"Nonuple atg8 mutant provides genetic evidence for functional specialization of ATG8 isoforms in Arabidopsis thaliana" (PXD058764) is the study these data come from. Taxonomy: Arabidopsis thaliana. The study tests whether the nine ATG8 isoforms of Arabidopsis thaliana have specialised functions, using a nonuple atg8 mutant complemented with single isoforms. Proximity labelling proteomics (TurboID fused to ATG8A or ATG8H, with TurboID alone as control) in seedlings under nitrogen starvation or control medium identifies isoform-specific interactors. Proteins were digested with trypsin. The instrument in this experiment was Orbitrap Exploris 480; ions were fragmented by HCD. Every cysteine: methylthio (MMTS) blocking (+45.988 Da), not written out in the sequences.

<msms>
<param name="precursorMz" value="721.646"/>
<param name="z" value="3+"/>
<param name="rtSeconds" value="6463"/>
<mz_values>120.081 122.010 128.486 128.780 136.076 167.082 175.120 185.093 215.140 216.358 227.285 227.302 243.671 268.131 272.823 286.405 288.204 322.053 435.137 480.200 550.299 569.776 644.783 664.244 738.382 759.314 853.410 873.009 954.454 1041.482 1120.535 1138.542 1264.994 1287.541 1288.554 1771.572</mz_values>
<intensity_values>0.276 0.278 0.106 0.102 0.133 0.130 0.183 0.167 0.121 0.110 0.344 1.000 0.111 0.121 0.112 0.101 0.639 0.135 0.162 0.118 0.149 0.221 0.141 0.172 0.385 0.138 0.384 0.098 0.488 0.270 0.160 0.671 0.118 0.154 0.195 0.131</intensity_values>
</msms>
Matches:
1. LTQDGCIVCPSTDSTFDLR (prob. 0.99)
Modified residues: only the fixed ones; Theoretical neutral mass: 2161.9152 Da; Intensity explained: 62%; Bond coverage: 11 of 18; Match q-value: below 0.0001
Interpreted peaks: Imm-F 120.081, internal PS-H2O 167.082, y1 175.120, internal PS 185.093, b2 215.140, y2 288.204, internal DGC 322.053, internal DGCI 435.137, y4 550.299, y10 2+ 569.776, b6 664.244, y6 738.382, b7-H2O 759.314, y7 853.410, y8 954.454, y9 1041.482, y10-H2O 1120.535, y10 1138.542, y11 1287.541, y11 iso1 1288.554